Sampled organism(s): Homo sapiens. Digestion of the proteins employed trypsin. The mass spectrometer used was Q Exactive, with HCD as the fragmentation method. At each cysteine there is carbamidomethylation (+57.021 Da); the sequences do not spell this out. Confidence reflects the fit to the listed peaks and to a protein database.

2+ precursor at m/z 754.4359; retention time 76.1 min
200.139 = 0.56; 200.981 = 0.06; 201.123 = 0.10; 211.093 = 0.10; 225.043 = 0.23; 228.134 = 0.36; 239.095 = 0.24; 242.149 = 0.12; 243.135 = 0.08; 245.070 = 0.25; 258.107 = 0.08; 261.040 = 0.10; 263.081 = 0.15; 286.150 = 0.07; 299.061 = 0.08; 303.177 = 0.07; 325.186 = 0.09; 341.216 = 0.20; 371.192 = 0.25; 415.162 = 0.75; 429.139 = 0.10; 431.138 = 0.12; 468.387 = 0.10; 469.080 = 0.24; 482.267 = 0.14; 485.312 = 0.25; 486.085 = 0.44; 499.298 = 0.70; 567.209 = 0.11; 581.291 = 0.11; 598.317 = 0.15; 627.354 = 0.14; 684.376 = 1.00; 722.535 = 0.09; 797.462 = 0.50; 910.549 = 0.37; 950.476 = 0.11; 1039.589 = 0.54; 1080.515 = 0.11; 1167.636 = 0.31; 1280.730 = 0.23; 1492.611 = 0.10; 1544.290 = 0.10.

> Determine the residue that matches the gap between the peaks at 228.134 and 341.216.
gap=113.082; residue=leucine or isoleucine (L/I); residue mass=113.084

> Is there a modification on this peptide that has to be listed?
No, there is none to report.

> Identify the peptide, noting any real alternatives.
NILQELLGQPVQR
Est. probability: 99%

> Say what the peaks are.
y2 = 303.177, y4 = 499.298, y5 = 627.354, y6 = 684.376, y7 = 797.462, y8 = 910.549, y9 = 1039.589, y10 = 1167.636, y11 = 1280.730, b2 = 228.134, b3 = 341.216, b5 = 598.317, y2-NH3 = 286.150, y4-NH3 = 482.267, b5-NH3 = 581.291, a2 = 200.139, int. LQ = 242.149, int. EL = 243.135, int. QE = 258.107, int. QPV = 325.186, int. LQE = 371.192

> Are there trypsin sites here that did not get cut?
None were missed.

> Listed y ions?
y2, y4, y5, y6, y7, y8, y9, y10 and y11.

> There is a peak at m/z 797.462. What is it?
Peak m/z 797.462 -> y7: the last 7 residues (LGQPVQR), charge 1+.

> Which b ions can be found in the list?
b2, b3 and b5.